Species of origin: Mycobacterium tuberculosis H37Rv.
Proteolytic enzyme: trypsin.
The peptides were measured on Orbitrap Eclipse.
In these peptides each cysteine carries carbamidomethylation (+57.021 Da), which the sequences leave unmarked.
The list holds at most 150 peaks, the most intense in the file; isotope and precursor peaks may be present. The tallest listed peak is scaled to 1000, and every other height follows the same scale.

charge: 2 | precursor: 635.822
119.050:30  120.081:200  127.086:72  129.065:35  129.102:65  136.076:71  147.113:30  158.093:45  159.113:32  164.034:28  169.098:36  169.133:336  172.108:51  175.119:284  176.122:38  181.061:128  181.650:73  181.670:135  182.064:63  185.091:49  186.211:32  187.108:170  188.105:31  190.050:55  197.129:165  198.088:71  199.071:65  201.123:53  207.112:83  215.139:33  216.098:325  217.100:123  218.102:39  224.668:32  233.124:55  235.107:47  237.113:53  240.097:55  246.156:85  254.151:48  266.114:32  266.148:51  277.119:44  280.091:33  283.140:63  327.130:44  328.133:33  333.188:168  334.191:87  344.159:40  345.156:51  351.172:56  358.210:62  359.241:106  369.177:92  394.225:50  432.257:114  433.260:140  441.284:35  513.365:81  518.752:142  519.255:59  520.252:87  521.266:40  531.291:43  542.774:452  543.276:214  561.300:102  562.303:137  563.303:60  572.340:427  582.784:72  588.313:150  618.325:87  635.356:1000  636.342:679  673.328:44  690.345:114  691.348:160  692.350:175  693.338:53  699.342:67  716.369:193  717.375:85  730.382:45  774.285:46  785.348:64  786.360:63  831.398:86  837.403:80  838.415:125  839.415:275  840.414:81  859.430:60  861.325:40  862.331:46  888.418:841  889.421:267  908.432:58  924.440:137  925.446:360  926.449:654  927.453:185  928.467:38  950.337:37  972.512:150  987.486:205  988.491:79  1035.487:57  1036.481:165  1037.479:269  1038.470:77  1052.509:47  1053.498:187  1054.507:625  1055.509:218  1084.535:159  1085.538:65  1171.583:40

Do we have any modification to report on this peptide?
The answer is no.

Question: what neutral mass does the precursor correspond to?
The calculation (m/z − 1.00728) × 2 returns 1269.629 Da.

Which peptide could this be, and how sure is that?
VSPVGDQGGDIAR (high, 99%)

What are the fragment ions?
158.093	y1-NH3+
159.113	a2+
169.098	b2-H2O+
175.119	y1+
176.122	y1+ 13C
187.108	b2+
246.156	y2+
254.151	int(PVG)
266.148	b3-H2O+
359.241	y3+
369.177	int(PVGD)
531.291	y5+
542.774	y11++
543.276	y11++ 13C
588.313	y6+
699.342	y7-NH3+
716.369	y7+
717.375	y7+ 13C
831.398	y8+
888.418	y9+
889.421	y9+ 13C
987.486	y10+
988.491	y10+ 13C
1084.535	y11+
1085.538	y11+ 13C

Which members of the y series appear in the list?
y1, y2, y3, y5, y6, y7, y8, y9, y10 and y11.

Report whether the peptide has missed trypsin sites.
Zero missed sites.